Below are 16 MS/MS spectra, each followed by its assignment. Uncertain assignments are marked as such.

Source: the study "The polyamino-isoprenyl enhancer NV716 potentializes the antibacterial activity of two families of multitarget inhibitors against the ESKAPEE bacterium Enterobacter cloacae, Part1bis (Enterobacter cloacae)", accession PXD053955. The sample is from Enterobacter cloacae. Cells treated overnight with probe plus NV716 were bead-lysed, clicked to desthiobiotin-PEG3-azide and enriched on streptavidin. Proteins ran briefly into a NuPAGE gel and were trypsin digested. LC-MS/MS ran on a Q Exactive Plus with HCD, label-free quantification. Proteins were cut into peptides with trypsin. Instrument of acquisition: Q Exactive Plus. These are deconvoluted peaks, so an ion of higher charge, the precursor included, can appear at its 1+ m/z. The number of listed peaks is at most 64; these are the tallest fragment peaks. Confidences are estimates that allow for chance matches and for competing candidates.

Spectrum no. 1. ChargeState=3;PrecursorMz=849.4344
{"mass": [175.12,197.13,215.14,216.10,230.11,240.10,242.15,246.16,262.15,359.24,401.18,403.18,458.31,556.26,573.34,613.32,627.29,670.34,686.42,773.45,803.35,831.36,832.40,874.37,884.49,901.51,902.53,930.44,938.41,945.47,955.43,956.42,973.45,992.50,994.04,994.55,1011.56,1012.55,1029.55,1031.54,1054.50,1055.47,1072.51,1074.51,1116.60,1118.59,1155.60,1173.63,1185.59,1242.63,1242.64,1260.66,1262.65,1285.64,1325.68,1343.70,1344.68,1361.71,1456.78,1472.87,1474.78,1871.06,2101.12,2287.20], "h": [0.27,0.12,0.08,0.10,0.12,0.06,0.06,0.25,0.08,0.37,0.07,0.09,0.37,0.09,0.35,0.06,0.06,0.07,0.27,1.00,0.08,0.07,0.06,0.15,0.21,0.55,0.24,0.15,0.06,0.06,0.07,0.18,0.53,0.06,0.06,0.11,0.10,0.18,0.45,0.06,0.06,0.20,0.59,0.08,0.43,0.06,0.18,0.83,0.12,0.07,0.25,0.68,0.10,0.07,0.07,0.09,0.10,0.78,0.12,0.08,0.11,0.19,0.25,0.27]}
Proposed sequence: GIAC(+57.02)K(+43.01)ADDVVITSGSQQSLDVLAR, strong
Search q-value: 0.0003
Precursor neutral mass: 2545.281 Da
Fragment assignments: y7 (773.45), y11 (1173.63), y13 (1361.71), y12 (1260.66), b10 (1072.51), y8 (901.51), b9 (973.45), y10 (1116.60), y3 (359.24), y4 (458.31), y1 (175.12), y6 (686.42), y12-H2O (1242.64), y2 (246.16), y8-NH3 (884.49), b9-NH3 (956.42), y9-NH3 (1012.55), b8 (874.37), b11 (1185.59), y14-H2O (1456.78), IT-H2O internal (197.13), y14 (1474.78), y9-H2O (1011.56), y13-NH3 (1344.68), SQ internal (216.10), AC(+57.02)K(+43.01) internal (403.18), y13-H2O (1343.70), b5-NH3 (556.26), IT internal (215.14), b9-H2O (955.43), b3 (242.15), b10-H2O (1054.50), b6-NH3 (627.29)

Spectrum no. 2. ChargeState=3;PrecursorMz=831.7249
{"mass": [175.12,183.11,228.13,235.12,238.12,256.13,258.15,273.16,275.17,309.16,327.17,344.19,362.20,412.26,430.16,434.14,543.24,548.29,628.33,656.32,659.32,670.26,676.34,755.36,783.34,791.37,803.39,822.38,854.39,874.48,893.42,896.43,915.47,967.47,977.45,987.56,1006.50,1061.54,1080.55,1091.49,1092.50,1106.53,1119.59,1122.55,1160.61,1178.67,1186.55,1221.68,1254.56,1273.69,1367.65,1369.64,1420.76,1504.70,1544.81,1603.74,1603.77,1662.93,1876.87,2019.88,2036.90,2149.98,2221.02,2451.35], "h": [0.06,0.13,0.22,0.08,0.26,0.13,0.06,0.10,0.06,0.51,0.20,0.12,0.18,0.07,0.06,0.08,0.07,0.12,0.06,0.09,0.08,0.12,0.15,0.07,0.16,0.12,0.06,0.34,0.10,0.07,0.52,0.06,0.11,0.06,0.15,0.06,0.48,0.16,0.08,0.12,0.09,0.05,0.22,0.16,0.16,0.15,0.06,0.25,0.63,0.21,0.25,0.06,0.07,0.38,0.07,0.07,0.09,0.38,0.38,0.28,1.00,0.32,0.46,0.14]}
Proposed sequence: K(+43.01)TAIC(+57.02)GTDVHIYNWDQWSQK, strong; alternatively (+43.01)-KTAIC(+57.02)GTDVHIYNWDQWSQK, very weak
Organism: Enterobacter cloacae
Precursor neutral mass: 2492.153 Da
Fragment assignments (top candidate): y16 (2036.90), y9 (1254.56), b5^2 (309.16), y18 (2221.02), y11 (1504.70), y15 (1876.87), y17 (2149.98), y16-NH3 (2019.88), y10 (1367.65), b3-NH3 (327.17), y3 (362.20), y5 (676.34), y7 (977.45), b2-NH3 (256.13), y6 (791.37), b3 (344.19), y4 (548.29), y8 (1091.49), b2 (273.16), b6-H2O (656.32), y12 (1603.77), y5-NH3 (659.32), C(+57.02)GTD internal (434.14), y2-NH3 (258.15), y2 (275.17)

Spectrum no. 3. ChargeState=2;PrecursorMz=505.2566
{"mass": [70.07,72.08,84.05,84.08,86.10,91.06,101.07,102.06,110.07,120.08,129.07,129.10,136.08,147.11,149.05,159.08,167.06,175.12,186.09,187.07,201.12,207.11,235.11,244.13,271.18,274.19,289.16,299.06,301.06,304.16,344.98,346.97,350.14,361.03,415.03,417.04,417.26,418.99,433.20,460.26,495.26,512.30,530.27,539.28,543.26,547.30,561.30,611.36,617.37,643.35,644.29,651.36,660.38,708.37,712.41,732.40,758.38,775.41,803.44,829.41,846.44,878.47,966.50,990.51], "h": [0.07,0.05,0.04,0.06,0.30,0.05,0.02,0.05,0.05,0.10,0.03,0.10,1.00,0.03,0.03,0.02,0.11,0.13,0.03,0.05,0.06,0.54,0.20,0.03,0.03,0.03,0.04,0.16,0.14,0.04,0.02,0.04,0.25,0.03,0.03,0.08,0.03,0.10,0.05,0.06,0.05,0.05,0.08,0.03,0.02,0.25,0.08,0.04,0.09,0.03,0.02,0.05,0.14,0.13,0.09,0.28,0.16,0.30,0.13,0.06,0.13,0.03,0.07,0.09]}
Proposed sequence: YADLSK(+43.01)NR, strong
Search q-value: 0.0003
Organism: Enterobacter cloacae
Precursor neutral mass: 1008.499 Da
Fragment assignments: imm(Y) (136.08), a2 (207.11), imm(L/I) (86.10), y6 (775.41), y4 (547.30), b3 (350.14), b2 (235.11), y6-NH3 (758.38), y5 (660.38), y1 (175.12), y7 (846.44), y4-NH3 (530.27), y7-NH3 (829.41), LS internal (201.12), y3 (460.26), AD internal (187.07), y2 (289.16), y5-NH3 (643.35), AD-CO internal (159.08)

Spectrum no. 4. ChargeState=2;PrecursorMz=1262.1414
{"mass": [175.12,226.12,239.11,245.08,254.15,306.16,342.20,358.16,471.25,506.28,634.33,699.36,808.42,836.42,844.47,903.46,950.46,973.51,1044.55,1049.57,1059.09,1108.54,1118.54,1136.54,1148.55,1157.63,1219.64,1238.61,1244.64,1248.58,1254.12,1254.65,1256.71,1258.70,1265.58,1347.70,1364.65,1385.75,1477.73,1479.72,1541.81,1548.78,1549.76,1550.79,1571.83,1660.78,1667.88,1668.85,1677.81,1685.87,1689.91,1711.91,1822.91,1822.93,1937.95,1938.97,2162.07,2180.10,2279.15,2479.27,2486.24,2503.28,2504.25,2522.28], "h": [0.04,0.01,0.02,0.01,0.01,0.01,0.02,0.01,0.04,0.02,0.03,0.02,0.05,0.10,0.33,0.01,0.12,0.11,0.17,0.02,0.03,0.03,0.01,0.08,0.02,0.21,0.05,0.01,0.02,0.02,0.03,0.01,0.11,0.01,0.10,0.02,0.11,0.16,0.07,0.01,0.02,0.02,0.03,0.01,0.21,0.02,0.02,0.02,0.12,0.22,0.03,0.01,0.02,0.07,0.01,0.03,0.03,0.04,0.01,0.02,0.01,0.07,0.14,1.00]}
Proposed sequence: LLDELDHNWEVLAEPIQTVMR at M+2, very strong
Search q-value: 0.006
Precursor neutral mass: 2522.268 Da (M+2 peak)
Fragment assignments: y7 (844.47), y14 (1685.87), y13 (1571.83), y10 (1157.63), y9 (1044.55), y12 (1385.75), b8 (950.46), b14 (1677.81), b11 (1364.65), y11 (1256.71), y8 (973.51), b7 (836.42), b10 (1265.58), b9 (1136.54), y15 (1822.93), b12 (1477.73), a7 (808.42), y1 (175.12), y18 (2180.10), b4 (471.25), y5 (634.33), a9 (1108.54), y18-H2O (2162.07), b6 (699.36), y14-NH3 (1668.85), y4 (506.28), b3 (342.20), b13 (1548.78), b14-NH3 (1660.78), y2 (306.16), y16 (1937.95), LDE internal (358.16), DE internal (245.08), y15-NH3^2 (903.46)

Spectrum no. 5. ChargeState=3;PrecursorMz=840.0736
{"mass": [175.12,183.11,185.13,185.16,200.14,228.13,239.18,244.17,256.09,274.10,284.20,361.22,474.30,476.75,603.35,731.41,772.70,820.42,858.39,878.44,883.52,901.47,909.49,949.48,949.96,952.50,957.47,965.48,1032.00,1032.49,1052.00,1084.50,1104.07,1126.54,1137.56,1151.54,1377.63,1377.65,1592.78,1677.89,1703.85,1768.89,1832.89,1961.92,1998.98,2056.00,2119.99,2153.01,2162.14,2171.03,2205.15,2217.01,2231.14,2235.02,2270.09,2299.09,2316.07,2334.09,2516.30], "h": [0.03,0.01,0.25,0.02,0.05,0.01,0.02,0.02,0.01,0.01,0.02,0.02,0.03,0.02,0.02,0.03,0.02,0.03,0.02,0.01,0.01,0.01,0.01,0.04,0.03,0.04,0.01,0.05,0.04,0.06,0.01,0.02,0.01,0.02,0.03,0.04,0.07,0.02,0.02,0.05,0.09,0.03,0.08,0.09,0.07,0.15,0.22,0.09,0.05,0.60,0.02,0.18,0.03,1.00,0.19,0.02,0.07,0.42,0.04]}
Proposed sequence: ALVN(+0.98)GTEEGRIPEGESM(+15.99)QELSVR, strong
Organism: Enterobacter cloacae
Precursor neutral mass: 2517.199 Da
Fragment assignments: y20 (2235.02), y20-CH4SO (2171.03), y21 (2334.09), b2 (185.13), y19 (2119.99), y21-CH4SO (2270.09), y20-H2O (2217.01), y19-CH4SO (2056.00), y15 (1703.85), y17 (1961.92), y16 (1832.89), y18-CH4SO (1998.98), y21-H2O (2316.07), y12 (1377.63), y18^2 13C (1032.49), y8 (965.48), y18^2 (1032.00), y10 (1151.54), y1 (175.12), y16-CH4SO (1768.89), y6 (731.41), y4 (474.30), b3 (284.20), y5 (603.35), y3 (361.22), y8-CH4SO (901.47), N(+0.98)GT internal (274.10), y7 (878.44), N(+0.98)GT-H2O internal (256.09), y19-NH3^2 (1052.00)

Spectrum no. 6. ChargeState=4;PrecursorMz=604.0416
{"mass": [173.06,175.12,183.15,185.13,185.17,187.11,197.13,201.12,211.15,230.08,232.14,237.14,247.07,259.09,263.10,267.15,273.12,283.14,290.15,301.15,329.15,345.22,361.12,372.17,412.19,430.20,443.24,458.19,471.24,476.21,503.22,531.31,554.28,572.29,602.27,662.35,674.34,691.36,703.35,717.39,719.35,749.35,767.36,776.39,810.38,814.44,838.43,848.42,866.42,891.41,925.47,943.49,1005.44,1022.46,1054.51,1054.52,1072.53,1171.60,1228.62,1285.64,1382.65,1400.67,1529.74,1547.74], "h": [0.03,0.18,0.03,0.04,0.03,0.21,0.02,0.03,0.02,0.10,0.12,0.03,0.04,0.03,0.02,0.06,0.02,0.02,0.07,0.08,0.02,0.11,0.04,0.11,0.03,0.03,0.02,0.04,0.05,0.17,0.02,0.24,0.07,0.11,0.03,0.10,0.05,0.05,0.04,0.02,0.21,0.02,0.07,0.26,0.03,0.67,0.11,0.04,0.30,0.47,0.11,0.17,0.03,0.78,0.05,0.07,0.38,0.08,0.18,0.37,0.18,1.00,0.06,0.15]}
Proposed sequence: YAHVTFFFN(+0.98)GGVEEPLKGEDR, strong
Organism: Enterobacter cloacae
Precursor neutral mass: 2412.137 Da
Fragment assignments: y13 (1400.67), y7 (814.44), y9 (1072.53), y12 (1285.64), b7 (866.42), b6 (719.35), y13-H2O (1382.65), y11 (1228.62), y1 (175.12), y4 (476.21), y8 (943.49), y14 (1547.74), y8-H2O (925.47), b5 (572.29), b3 (372.17), a7 (838.43), N(+0.98)GG internal (230.08), y10 (1171.60), b5-H2O (554.28), y2 (290.15), a6 (691.36), b4 (471.24), y9-H2O (1054.51), N(+0.98)G internal (173.06), HV internal (237.14), VT internal (201.12), EE internal (259.09), PL-CO internal (183.15), N(+0.98)GGV internal (329.15), a4 (443.24), PL internal (211.15), FN(+0.98) internal (263.10), y2-NH3 (273.12), y6 (717.39)

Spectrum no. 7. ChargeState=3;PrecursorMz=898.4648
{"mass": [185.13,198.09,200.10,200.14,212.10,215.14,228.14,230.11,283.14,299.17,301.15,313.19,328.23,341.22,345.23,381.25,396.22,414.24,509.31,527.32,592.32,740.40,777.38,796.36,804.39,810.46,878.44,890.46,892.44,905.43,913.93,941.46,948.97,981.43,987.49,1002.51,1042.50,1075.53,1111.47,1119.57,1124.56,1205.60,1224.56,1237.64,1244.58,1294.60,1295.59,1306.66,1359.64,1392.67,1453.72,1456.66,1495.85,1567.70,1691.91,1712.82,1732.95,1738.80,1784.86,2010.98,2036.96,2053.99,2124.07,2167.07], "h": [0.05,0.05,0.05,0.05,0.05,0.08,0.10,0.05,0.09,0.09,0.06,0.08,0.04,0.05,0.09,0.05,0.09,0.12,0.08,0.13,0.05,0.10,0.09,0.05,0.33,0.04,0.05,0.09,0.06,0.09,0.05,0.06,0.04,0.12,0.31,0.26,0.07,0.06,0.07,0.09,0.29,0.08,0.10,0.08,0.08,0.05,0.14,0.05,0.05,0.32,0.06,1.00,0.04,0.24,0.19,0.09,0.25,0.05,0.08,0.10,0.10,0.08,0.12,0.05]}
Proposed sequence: no confident match
Precursor neutral mass: 2692.373 Da

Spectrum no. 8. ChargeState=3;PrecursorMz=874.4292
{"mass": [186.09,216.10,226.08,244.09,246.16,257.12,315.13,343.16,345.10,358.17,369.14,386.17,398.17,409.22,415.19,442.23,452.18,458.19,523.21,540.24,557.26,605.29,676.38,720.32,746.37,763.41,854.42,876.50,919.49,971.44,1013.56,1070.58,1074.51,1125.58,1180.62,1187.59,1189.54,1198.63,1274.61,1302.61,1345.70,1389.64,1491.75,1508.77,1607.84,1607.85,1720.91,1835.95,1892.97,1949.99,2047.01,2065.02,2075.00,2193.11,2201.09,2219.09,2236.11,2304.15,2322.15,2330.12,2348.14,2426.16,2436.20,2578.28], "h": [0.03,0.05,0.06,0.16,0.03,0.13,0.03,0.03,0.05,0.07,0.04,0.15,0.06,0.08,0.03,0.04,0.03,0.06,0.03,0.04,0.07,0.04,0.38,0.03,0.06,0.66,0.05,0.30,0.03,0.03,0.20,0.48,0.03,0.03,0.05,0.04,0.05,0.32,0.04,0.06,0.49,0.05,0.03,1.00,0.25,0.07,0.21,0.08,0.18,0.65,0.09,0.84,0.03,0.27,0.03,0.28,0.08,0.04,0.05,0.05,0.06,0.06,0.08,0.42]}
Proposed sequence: AANEK(+43.01)DGGDLVYFQGHISPGIYAR, strong
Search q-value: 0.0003
Precursor neutral mass: 2620.266 Da
Fragment assignments: y13 (1508.77), y19 (2065.02), y7 (763.41), y18 (1949.99), y12 (1345.70), y10 (1070.58), y6 (676.38), y11 (1198.63), y8 (876.50), y20-NH3 (2219.09), y14 (1607.84), y15 (1720.91), y9 (1013.56), y17 (1892.97), NE internal (244.09), b4 (386.17), b3 (257.12), y19-H2O (2047.01), y16 (1835.95), y20 (2236.11), y3 (409.22), a4 (358.17), y21-NH3 (2348.14), NE-H2O internal (226.08), DGGD internal (345.10), y11-H2O (1180.62), NE-CO internal (216.10), b5-NH3 (540.24), b4-NH3 (369.14), ANE internal (315.13), AN internal (186.09), NEK(+43.01) internal (415.19), y13-NH3 (1491.75), y2 (246.16), GGDL internal (343.16)

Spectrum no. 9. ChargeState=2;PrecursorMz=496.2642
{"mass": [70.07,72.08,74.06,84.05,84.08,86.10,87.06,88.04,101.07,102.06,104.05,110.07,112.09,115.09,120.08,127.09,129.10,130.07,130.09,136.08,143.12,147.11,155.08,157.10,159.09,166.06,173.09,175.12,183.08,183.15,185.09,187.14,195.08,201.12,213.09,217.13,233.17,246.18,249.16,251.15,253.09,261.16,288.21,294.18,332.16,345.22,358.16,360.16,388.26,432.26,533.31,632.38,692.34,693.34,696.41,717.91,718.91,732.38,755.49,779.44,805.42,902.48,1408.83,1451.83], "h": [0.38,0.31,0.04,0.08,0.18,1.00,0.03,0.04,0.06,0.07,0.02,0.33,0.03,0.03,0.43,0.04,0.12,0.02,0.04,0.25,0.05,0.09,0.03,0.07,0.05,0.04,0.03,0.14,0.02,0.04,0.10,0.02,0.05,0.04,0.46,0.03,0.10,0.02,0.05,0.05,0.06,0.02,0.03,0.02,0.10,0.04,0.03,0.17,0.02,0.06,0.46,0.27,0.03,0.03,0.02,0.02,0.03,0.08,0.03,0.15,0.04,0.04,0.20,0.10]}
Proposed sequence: (+27.99)-SPFVTSGIR, weak; alternatively S(+27.99)PFVTSGIR, very weak
Precursor neutral mass: 990.514 Da
Fragment assignments (top candidate): imm(L/I) (86.10), y5 (533.31), b2 (213.09), imm(F) (120.08), imm(P) (70.07), imm(V) (72.08), y6 (632.38), b3 (360.16), y7 (779.44), y1 (175.12), a3 (332.16), a2 (185.09), y4 (432.26), b2-H2O (195.08), VT internal (201.12), imm(T) (74.06), a1 (88.04), y3 (345.22), y2 (288.21), imm(R-NH3) (112.09)

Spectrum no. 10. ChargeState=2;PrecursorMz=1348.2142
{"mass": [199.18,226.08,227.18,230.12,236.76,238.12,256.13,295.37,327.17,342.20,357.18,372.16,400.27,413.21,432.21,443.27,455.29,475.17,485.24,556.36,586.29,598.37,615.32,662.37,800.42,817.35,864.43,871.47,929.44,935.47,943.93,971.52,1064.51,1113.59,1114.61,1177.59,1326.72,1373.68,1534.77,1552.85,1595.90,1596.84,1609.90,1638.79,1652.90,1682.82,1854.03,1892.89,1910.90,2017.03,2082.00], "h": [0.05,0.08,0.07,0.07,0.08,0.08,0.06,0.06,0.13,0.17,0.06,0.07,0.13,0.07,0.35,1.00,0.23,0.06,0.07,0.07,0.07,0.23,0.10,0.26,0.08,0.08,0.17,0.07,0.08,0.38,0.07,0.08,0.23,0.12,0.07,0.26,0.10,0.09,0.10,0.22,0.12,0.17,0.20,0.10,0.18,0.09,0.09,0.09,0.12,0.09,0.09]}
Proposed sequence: LLIDIC(+57.02)GGEAGPVIDVTNENTLPKR at M+1, strong
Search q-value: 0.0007
Organism: Enterobacter cloacae
Precursor neutral mass: 2694.414 Da (M+1 peak)
Fragment assignments: b4 (455.29), y15 (1652.90), y3 (400.27), y8 (971.52), b2 (227.18), a2 (199.18)

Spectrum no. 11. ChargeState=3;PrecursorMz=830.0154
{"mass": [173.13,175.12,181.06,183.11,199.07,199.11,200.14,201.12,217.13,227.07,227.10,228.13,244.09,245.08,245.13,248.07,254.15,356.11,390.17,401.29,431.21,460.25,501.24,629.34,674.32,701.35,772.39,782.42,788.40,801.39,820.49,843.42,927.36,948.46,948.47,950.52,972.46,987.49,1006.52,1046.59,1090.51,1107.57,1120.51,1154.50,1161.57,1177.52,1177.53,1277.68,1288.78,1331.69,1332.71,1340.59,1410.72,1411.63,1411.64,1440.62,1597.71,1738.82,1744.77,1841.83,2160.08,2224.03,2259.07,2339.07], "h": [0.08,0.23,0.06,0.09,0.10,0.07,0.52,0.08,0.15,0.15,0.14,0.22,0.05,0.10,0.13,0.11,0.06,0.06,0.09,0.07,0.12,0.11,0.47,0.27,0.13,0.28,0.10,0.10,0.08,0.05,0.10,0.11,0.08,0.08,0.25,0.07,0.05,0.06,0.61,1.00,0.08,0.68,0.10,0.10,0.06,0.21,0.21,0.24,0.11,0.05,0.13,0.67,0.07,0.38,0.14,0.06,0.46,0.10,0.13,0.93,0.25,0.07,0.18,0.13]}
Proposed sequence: EDEN(+0.98)GTPFWAYGGDFGDKPNDR, strong
Organism: Enterobacter cloacae
Precursor neutral mass: 2487.024 Da
Fragment assignments: y16 (1841.83), y12 (1340.59), y4 (501.24), y14 (1597.71), y13 (1411.63), y5 (629.34), y1 (175.12), y11 (1177.52), b2-H2O (227.07), y15 (1744.77), PFW internal (431.21), y10 (1120.51), b2 (245.08), y8 (948.46), b3-H2O (356.11), y7 (801.39)

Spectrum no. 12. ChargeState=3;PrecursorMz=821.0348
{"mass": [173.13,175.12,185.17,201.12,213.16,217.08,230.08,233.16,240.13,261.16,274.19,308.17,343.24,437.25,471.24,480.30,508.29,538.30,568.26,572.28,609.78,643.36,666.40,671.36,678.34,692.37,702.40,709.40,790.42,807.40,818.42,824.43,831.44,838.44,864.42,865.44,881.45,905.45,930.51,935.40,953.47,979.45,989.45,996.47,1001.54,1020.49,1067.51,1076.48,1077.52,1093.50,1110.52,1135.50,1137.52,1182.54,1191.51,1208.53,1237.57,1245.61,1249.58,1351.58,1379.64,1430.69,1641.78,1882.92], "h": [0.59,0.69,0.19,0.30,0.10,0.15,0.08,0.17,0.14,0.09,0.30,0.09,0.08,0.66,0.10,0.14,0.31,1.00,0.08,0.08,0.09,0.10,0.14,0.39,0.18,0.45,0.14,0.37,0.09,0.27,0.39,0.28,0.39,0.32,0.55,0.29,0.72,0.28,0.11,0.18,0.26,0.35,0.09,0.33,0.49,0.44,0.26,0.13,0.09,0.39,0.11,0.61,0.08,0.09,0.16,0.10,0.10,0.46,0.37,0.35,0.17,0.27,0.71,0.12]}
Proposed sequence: VTGLHYFSDDTDNDGDK(+43.01)TYVR, strong
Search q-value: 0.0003
Precursor neutral mass: 2460.083 Da
Fragment assignments: y4 (538.30), y7 (881.45), y1 (175.12), y3 (437.25), b10 (1135.50), a2 (173.13), y7-NH3 (864.42), y5-NH3 (692.37), b9 (1020.49), b7 (818.42), y9-NH3 (1093.50), b6 (671.36), y5 (709.40), y8-NH3 (979.45), b12 (1351.58), y8 (996.47), b5 (508.29), b2 (201.12), y2 (274.19), b8 (905.45), y6 (824.43), y6-NH3 (807.40), DT internal (217.08), b3-H2O (240.13), a5 (480.30), y9 (1110.52), GLHY internal (471.24), y10-NH3 (1208.53), a6 (643.36), b11-H2O^2 (609.78), a7 (790.42), GLH internal (308.17), DN internal (230.08), b10^2 (568.26)

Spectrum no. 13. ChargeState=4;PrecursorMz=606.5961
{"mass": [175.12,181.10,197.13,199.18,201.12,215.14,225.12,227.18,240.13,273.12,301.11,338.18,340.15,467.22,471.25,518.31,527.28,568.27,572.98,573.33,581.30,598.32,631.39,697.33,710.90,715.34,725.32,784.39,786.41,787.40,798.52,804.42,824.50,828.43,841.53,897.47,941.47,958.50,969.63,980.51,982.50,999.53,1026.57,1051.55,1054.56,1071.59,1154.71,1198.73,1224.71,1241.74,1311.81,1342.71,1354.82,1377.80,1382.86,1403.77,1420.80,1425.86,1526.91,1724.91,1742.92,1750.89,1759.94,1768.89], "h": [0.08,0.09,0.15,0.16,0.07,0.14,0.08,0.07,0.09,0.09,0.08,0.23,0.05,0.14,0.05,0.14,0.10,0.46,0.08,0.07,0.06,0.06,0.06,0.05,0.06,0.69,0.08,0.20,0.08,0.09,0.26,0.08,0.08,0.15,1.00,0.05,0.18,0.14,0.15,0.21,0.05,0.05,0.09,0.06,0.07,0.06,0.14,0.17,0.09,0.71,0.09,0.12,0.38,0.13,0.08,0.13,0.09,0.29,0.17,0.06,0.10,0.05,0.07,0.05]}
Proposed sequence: LLDNAAADLTAISGQKPLITK(+43.01)AR, strong
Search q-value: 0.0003
Organism: Enterobacter cloacae
Precursor neutral mass: 2422.355 Da
Fragment assignments: y7 (841.53), y11 (1241.74), y12 (1354.82), y13 (1425.86), b10-H2O (980.51), b8 (784.39), y14 (1526.91), a2 (199.18), LT-H2O internal (197.13), y8 (969.63), LT internal (215.14), y4 (518.31), y10 (1154.71), b5 (527.28), SGQ internal (273.12), y11-NH3 (1224.71), y1 (175.12), y7-NH3 (824.50), DNA internal (301.11), b2 (227.18), IS internal (201.12), y5 (631.39), b6-NH3 (581.30), b6 (598.32), b11-H2O (1051.55), b9 (897.47)

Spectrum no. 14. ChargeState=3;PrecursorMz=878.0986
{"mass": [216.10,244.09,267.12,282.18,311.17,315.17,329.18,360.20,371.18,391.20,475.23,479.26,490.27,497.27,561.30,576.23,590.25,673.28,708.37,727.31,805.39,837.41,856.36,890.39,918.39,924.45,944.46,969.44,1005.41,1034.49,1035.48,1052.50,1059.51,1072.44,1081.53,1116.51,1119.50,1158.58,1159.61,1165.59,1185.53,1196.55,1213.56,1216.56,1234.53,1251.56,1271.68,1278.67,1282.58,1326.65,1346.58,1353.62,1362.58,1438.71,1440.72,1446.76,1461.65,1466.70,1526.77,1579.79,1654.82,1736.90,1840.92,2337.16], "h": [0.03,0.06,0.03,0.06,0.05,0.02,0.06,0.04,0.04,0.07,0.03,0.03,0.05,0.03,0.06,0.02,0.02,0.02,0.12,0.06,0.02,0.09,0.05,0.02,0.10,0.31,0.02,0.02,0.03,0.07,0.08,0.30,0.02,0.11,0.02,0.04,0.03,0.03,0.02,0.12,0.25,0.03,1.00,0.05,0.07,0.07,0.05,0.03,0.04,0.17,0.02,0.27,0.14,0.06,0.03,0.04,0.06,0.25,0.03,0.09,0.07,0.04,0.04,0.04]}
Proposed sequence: MYDYVRDELPALIQSEFAVSER at M+1, very strong
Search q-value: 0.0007
Organism: Enterobacter cloacae
Precursor neutral mass: 2631.274 Da (M+1 peak)
Fragment assignments: y8 (924.45), y9 (1052.50), b11 (1353.62), b9 (1185.53), b12 (1466.70), y10 (1165.59), y6 (708.37), b8 (1072.44), y7 (837.41), b13 (1579.79), y9-NH3 (1035.48), y3 (391.20), y9-H2O (1034.49), y5 (561.30), IQS internal (329.18), LPA internal (282.18), a12 (1438.71), IQS-H2O internal (311.17), y4 (490.27), b10 (1282.58), y20 (2337.16), y13 (1446.76), a2 (267.12), QS internal (216.10), y11 (1278.67)

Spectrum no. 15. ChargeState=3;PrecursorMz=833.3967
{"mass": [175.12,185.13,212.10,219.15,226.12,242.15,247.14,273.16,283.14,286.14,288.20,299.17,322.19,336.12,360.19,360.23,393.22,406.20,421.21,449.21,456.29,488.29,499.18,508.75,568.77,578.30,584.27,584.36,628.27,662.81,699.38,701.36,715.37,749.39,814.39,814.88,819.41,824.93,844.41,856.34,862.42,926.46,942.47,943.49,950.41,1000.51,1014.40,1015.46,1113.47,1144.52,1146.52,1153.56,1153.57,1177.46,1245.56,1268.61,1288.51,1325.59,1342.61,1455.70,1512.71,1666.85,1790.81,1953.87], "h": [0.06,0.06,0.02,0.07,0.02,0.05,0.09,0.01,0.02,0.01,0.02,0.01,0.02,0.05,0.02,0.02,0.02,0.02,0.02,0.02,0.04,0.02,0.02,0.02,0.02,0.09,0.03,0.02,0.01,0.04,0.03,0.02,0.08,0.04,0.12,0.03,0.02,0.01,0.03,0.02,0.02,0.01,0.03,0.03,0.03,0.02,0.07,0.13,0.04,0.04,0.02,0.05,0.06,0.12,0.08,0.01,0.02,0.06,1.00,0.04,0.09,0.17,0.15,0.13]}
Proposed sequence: LASTRYYDALPTEGNEHGQAFR at M+2, strong
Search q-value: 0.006
Precursor neutral mass: 2497.168 Da (M+2 peak)
Fragment assignments: y12 (1342.61), y5 (578.30), y11 (1245.56), y6 (715.37), y1 (175.12), y12-NH3 (1325.59), b2 (185.13), y13 (1455.70), y10 (1144.52), y12-H2O^2 (662.81), y7 (844.41), y3 (393.22), y2 (322.19)

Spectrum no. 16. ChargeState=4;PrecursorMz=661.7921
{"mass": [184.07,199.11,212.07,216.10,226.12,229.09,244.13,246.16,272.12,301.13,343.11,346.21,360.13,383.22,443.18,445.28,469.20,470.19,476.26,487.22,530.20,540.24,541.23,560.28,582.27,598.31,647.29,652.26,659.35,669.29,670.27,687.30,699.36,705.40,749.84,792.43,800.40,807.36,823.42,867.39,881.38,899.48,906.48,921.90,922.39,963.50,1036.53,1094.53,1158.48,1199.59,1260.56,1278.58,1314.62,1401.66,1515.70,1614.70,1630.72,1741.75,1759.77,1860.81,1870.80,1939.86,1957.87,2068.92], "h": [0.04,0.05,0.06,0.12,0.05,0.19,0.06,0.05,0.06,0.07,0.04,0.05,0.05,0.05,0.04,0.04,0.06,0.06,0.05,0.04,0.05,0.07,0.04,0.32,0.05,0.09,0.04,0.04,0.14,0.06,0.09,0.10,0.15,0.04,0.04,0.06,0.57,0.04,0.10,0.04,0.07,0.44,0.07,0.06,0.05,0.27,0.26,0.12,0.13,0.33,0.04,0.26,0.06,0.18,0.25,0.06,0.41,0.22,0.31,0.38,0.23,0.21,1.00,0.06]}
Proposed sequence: N(+0.98)GVNTAEPTEDNSDYHVTTSQHAR, moderate
Precursor neutral mass: 2643.139 Da
Fragment assignments: y17 (1957.87), y7 (800.40), y8 (899.48), y14 (1630.72), y16 (1860.81), y10 (1199.59), y15 (1759.77), y9 (1036.53), y13 (1515.70), y15-H2O (1741.75), y17-H2O (1939.86), y12 (1401.66), y6 (699.36), NT internal (216.10), b7 (687.30), y5 (598.31), b7-NH3 (670.27), YH internal (301.13), b6-H2O (540.24), y18-H2O (2068.92), y16-H2O^2 (921.90), b7-H2O (669.29), b5-H2O (469.20), a3 (244.13), b3 (272.12), b5-NH3 (470.19), y11 (1314.62), y3 (383.22), y2 (246.16), PT internal (199.11), PTED internal (443.18), b6-NH3 (541.23), b5 (487.22), b9-H2O (867.39), y13-NH3^2 (749.84)